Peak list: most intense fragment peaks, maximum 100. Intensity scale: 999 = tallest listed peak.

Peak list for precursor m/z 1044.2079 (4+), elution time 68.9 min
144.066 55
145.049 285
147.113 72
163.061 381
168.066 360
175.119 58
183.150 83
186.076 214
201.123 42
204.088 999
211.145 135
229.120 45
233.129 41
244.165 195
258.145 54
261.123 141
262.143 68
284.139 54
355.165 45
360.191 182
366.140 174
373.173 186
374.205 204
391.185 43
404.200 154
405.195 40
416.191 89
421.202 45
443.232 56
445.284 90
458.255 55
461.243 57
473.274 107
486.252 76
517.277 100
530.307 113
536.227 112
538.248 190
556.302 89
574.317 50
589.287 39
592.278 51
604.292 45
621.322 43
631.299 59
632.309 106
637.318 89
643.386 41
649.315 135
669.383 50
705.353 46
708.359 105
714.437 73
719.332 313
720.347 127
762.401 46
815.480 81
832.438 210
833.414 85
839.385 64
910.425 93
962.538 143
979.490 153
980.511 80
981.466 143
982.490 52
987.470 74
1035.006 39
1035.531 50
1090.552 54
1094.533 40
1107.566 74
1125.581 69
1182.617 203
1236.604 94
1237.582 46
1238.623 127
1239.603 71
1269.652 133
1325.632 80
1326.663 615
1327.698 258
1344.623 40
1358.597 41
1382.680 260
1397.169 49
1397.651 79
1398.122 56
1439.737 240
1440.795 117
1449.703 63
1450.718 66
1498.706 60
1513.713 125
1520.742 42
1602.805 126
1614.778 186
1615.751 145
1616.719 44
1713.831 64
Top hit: AIHYALN[Glycan:HexNAc2Hex6]C[Carbamidomethyl]C[Carbamidomethyl]GLAGGVEQFISDIC[Carbamidomethyl]PK with an M+2 precursor [fairly confident, 90%]
Elemental formula: C173H275N35O77S3
Monoisotopic mass: 4170.7841 Da
Share of listed intensity explained: 32%
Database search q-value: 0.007
Protein: CD9 antigen (CD9, P21926)
Location: 145-169
Measured neutral mass: 4172.802 Da (M+2 peak)
Order not fixed by the main ion series: A1-L6, N7-L11, G13-V15
Fragment assignments: y1 (147.113), y2 (244.165), y3 (404.200), y4 (517.277), y5 (632.309), y6 (719.332), y7 (832.438), y8 (979.490), y9 (1107.566), y10 (1236.604), y13 (1449.703), y14 (1520.742), b6 (669.383), b12 (1344.623), b18++ (981.466), ox HexNAc fragment (144.066), ox HexNAc-2H2O (168.066), ox HexNAc-H2O (186.076), ox HexNAc (204.088), ox HexHexNAc (366.140), Y0++ (1397.169), Y1++ (1498.706), y13 iso1 (1450.718)

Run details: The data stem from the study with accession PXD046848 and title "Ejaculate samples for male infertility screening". Organism(s): Homo sapiens. Experimental condition: material: whole ejaculate; clinical group: healthy normozoospermic fertile. Peptides were generated by digestion with trypsin. The data come from Q Exactive HF.